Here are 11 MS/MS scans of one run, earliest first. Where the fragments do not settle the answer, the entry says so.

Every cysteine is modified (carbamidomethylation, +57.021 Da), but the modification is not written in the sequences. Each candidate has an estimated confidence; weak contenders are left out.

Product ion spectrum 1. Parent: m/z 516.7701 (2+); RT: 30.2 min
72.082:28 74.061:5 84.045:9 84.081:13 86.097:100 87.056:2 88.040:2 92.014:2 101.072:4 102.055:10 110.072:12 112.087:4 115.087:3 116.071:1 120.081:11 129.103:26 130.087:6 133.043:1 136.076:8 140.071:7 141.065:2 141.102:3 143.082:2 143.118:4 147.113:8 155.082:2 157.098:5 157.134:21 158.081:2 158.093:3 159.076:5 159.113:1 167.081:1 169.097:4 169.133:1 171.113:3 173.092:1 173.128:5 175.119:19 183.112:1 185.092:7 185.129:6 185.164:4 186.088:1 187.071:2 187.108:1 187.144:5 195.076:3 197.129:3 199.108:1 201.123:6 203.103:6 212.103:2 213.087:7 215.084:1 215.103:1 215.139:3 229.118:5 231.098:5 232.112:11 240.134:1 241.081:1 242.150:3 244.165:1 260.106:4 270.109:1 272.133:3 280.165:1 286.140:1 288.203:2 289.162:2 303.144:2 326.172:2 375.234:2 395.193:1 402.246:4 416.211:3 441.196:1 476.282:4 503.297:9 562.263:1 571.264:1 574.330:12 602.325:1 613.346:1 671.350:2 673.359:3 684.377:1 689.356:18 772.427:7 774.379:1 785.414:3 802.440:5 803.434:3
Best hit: none found

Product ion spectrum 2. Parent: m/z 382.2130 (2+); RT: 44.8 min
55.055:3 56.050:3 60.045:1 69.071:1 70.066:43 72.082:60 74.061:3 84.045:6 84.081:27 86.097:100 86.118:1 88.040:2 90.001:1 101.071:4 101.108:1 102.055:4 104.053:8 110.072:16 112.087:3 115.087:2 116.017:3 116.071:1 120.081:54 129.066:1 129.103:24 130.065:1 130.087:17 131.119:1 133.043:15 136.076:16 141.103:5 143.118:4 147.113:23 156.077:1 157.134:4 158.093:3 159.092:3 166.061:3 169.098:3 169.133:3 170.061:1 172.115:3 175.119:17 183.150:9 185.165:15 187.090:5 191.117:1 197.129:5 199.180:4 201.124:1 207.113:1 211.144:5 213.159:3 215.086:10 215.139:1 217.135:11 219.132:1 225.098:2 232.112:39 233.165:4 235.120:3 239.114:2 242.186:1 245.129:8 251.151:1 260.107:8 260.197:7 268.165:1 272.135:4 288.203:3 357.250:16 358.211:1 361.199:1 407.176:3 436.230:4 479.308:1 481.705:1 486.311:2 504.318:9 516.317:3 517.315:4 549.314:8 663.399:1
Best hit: none found

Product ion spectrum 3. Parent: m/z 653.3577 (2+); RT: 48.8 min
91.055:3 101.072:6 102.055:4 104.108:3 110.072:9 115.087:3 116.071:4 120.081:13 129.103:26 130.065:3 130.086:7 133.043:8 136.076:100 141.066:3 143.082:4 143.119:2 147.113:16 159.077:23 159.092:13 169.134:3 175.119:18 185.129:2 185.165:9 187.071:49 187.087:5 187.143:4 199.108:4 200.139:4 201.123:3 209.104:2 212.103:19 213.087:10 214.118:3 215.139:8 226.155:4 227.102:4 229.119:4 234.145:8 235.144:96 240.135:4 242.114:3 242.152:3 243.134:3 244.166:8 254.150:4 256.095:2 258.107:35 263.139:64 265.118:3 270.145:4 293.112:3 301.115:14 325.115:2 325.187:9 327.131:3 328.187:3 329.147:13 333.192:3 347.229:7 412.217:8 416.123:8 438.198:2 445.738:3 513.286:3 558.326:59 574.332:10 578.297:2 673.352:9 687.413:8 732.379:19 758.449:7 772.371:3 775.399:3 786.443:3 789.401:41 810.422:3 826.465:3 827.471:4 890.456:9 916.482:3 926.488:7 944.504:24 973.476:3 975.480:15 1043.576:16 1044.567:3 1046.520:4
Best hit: no confident match

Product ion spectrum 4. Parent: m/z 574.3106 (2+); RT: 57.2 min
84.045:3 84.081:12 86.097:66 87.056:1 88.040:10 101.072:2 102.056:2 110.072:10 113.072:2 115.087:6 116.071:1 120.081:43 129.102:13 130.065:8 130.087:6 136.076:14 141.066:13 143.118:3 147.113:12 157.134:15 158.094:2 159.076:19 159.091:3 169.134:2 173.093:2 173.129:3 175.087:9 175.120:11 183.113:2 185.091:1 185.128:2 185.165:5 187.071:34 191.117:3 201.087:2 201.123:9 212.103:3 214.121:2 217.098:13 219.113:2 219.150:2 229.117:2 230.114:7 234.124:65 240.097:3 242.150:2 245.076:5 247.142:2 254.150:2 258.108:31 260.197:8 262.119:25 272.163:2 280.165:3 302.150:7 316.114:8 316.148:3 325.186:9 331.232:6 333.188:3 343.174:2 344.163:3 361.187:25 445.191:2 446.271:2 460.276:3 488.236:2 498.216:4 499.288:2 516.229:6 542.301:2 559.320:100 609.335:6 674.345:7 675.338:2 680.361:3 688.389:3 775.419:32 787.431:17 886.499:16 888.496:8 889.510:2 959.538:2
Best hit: unassigned
Some peaks fit a peptide that may have been co-isolated: ADAISLDEALK (2+, m/z 573.31): y1 = 147.113; b2 = 187.071; b3 = 258.108; y2 = 260.197; y3 = 331.232; y4 = 460.276; y6 = 688.389; y7 = 775.419; y9 = 959.538

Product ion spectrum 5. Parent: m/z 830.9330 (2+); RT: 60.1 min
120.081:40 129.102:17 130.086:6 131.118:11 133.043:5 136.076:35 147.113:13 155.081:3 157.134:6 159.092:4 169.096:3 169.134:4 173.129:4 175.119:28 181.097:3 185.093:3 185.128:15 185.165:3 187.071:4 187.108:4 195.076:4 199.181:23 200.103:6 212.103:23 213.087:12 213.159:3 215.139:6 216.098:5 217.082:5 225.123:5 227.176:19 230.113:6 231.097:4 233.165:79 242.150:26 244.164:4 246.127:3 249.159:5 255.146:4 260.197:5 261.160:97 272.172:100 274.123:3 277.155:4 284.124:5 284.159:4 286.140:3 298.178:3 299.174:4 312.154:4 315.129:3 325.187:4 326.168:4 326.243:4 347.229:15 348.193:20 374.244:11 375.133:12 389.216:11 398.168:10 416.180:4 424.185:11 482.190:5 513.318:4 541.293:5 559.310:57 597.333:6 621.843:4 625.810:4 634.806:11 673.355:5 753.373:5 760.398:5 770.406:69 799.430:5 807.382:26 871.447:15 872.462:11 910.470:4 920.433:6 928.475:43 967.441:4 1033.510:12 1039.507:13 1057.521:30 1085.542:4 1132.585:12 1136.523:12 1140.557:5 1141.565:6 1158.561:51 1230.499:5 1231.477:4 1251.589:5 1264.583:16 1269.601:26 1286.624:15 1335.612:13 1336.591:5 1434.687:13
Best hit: AIYLDSQATTPLDPR
Confidence: 0.40
Assigned peaks: y1 = 175.119; y2 = 272.172; y5 = 597.333; y7 = 799.430; y10 = 1085.542; b2 = 185.128; b3 = 348.193; y2-NH3 = 255.146; a2 = 157.134; imm Y = 136.076

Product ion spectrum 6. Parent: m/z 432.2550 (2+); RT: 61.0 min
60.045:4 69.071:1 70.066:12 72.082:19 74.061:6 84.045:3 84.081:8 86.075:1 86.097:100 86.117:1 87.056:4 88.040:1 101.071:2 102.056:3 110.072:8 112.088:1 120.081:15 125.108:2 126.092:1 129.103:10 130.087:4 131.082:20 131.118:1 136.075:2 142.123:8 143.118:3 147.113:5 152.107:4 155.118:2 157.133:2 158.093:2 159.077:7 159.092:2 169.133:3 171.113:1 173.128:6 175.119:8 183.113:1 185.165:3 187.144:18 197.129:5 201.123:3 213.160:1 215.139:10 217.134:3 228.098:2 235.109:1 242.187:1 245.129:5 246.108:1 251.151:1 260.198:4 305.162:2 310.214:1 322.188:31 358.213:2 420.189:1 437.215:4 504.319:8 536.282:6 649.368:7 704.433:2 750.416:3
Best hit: unassigned

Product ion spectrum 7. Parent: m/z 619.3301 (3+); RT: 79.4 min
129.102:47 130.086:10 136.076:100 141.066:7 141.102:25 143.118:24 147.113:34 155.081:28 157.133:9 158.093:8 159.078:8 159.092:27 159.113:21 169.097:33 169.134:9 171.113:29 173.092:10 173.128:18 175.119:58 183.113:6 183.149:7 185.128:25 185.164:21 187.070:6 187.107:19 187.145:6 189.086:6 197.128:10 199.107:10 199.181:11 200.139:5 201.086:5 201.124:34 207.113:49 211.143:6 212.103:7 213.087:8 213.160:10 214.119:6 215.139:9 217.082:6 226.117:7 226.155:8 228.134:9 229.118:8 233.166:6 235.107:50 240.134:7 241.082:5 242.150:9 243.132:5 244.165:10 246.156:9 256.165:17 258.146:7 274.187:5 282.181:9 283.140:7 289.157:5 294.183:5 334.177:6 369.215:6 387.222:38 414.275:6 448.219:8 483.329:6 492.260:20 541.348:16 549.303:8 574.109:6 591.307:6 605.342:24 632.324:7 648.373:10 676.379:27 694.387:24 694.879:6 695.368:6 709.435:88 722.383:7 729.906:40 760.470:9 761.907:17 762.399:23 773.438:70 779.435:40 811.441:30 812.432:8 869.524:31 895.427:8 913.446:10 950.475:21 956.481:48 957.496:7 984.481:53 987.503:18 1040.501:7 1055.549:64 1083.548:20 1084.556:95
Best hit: no peptide assigned

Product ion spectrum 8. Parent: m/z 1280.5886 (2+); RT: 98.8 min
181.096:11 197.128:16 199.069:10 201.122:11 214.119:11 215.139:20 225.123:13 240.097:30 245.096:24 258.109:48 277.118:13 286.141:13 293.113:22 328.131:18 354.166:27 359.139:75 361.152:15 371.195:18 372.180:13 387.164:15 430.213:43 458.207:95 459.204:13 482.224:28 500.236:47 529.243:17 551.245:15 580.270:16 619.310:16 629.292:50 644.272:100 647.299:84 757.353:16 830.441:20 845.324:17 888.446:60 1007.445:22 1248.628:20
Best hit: no reliable match

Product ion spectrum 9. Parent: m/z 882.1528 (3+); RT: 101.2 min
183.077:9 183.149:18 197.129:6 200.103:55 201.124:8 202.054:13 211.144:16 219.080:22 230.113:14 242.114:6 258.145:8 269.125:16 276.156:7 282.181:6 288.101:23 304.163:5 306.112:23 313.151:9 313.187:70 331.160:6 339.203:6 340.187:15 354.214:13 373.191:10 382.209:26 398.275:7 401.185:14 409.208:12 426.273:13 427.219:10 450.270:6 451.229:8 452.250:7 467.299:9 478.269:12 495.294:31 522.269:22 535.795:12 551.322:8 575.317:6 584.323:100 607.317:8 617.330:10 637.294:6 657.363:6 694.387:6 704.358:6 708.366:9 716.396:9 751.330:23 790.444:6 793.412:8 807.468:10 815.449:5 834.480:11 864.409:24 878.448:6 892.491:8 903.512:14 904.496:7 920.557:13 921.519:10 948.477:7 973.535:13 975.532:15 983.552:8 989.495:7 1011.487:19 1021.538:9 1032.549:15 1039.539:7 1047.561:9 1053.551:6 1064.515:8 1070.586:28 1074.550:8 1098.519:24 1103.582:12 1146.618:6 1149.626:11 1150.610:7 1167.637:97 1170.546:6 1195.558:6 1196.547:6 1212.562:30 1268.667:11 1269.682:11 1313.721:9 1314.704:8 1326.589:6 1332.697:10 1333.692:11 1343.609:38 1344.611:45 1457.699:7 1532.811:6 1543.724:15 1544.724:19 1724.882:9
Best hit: AQLIPGNILPLESMPPGTVVNQVEK
Confidence: 0.99
Elemental formula: C118H198N30O36S | Monoisotopic mass: 2643.4306 Da | Precursor error: +2.3 ppm | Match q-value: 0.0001 | Protein match: Ribosomal protein L2 C-terminal domain-containing protein (PANT1444_LOCUS7450, A0A7S0EFU0)
Assigned peaks: y2 = 276.156; y5 = 617.330; y6 = 716.396; y9 = 973.535; y10 = 1070.586; y10^2 = 535.795; y11 = 1167.637; y11^2 = 584.323; y16 = 1724.882; b2 = 200.103; b3 = 313.187; b4 = 426.273; b7 = 694.387; b8 = 807.468; b9 = 920.557; y2-H2O = 258.145; y9-H2O^2 = 478.269; y10-NH3 = 1053.551; y11-H2O = 1149.626; y11-NH3 = 1150.610; y11-H2O^2 = 575.317; b2-NH3 = 183.077; b8-NH3 = 790.444; a4 = 398.275; int(PGN) = 269.125; int(PLE) = 340.187; int(IPGN) = 382.209; int(PLES) = 427.219; int(PPGTV) = 452.250; int(PGNIL) = 495.294; int(PPGTVV) = 551.322

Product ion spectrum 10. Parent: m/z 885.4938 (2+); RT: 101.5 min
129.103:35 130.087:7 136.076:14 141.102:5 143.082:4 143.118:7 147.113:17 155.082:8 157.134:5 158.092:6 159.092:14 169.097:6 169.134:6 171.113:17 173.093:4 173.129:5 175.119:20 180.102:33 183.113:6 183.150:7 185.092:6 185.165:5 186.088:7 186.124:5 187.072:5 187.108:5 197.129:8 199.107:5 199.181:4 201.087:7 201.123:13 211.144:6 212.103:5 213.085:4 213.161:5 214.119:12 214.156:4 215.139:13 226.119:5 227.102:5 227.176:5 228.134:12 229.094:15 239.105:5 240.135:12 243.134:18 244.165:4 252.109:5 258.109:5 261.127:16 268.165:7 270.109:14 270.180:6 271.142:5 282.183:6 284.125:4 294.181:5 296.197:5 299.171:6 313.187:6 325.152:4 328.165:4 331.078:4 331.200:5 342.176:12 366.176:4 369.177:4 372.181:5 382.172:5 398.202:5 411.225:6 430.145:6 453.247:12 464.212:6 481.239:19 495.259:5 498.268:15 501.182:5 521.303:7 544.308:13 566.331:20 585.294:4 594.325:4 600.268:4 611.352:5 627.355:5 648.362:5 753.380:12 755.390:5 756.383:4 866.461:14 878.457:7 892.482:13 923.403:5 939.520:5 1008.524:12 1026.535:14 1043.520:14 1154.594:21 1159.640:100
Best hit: no confident match

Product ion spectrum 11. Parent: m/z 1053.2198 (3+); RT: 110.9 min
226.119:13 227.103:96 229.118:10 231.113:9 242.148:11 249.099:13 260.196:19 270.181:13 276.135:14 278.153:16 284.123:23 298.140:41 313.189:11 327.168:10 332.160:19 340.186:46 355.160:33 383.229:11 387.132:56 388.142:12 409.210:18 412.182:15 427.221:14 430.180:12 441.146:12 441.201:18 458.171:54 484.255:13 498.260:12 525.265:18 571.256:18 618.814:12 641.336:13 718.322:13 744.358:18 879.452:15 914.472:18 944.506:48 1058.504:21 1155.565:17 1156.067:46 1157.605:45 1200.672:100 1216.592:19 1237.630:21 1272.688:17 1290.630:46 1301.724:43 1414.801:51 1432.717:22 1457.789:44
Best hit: not identified

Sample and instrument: Source species: Phaeocystis antarctica. Tryptic digests of culture proteins; trap and C18 reverse-phase nano-LC (140 min gradient) on a Q Exactive Orbitrap, data-dependent top-10 MS2, label-free. Protease: trypsin. Instrument of acquisition: Q Exactive.